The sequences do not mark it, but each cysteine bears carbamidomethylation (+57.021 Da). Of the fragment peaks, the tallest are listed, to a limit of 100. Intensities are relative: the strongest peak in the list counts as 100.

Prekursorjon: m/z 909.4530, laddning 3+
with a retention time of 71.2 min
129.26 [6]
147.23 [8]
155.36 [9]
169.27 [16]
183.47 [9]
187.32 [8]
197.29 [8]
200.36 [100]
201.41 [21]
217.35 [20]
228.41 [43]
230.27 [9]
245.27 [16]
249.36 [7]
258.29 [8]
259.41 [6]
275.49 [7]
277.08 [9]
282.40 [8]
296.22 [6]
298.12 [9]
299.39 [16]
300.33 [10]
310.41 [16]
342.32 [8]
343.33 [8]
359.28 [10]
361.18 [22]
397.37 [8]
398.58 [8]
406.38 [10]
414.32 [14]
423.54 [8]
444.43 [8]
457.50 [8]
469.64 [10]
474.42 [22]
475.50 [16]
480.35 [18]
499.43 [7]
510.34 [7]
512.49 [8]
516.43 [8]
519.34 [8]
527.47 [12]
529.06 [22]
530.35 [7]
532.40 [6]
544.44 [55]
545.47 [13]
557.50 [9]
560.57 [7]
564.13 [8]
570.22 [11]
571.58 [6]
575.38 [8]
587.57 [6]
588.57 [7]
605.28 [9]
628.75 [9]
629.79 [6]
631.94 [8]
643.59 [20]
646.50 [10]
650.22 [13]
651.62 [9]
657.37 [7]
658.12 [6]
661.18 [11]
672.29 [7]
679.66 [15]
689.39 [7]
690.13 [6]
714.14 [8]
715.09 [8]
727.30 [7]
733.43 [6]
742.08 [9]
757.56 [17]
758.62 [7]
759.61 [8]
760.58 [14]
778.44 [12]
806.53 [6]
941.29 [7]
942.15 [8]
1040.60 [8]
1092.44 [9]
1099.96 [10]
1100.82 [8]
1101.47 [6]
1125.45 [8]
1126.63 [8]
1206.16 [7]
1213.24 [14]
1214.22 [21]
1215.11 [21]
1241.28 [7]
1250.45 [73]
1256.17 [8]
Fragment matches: 147.23 = y1 +K; 275.49 = y2 +Q; 544.44 = y5 +PTA; 564.13 = y10 2+; 1250.45 = y23 2+; 228.41 = b2 +NI; 299.39 = b3 +A; 414.32 = b4 +D; 527.47 = b5 +L; 759.61 = b7 +MT; 1092.44 = b20 2+; 258.29 = y2-NH3; 397.37 = b4-NH3; 510.34 = b5-NH3; 200.36 = a2; 545.47 = y5 isotope
Leading candidate: NIADLMTQAGVEELDPEN[+0.9840]KIPTAQK
Confidence: 0.70
Lower-ranked matches: NIADLMTQ[+0.9840]AGVEELDPENKIPTAQK (prob. 0.15)
The site of the modification is ambiguous.
Source protein: Heat shock factor-binding protein 1 (Hsbp1, Q9CQZ1); Location: 51-75; Species: Mus musculus; Neutral mass: 2725.337 Da

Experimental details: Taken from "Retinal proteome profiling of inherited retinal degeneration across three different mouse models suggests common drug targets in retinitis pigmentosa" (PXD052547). organism=Mus musculus. Experimental condition: material: retina; genotype: RhoP23H/WT heterozygous; health: retinitis pigmentosa model (autosomal dominant). Peptides were generated by digestion with trypsin. The instrument was Orbitrap Fusion Lumos, and the fragmentation method was HCD. Fragments were measured at unit resolution, so match them within 0.5 m/z.